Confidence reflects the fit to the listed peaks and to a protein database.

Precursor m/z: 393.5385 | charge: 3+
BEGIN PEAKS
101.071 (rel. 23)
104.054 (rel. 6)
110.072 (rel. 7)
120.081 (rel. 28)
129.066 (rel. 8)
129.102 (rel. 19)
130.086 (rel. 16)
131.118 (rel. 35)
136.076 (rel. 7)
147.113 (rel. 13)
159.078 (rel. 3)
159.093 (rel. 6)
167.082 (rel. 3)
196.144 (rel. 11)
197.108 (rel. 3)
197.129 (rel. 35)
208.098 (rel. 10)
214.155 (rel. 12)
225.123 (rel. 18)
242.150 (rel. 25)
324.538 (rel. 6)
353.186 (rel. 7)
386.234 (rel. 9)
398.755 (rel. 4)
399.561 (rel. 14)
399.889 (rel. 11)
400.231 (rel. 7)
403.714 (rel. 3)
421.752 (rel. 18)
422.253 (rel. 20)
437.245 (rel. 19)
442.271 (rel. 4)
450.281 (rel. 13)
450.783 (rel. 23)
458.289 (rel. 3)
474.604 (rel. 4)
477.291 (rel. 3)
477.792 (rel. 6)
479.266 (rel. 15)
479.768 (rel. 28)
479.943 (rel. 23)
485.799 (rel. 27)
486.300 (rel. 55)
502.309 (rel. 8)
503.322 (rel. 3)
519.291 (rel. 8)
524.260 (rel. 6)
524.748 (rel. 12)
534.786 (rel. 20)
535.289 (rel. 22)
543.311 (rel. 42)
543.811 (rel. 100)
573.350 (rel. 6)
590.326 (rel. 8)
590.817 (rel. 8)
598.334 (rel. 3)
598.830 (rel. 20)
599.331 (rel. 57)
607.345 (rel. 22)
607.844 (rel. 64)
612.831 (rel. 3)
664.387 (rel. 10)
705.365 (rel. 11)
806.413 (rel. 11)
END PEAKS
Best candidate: IQMTWTRDK
Confidence: firm, 99%
Elemental formula: C51H83N15O15S | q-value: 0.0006 | From protein: Solute carrier family 12 member 4 (Slc12a4, Q9JIS8) | Organism: Mus musculus | Order not shown by the fragments: I1-Q2, T6-D8
Assigned peaks: y1 147.113; y4 519.291; y5 705.365; y5^2 353.186; y6 806.413; y6^2 403.714; b2 242.150; y1-18 129.102; y1-17 130.086; y3-18 400.231; y8-18^2 524.260; y8-17^2 524.748; b2-17 225.123; a2 214.155; Imm-Q 101.071; Imm-M 104.054; Imm-W 159.093

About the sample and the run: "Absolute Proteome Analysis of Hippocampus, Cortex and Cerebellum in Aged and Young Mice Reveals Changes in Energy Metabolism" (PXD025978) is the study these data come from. The sample analysed here came from Mus musculus. Sample details: strain: C57BL/10J; extract: SDS lysate, MED FASP LysC and trypsin digest. Digestion protease: trypsin. Recorded with HCD fragmentation (instrument: Q Exactive HF).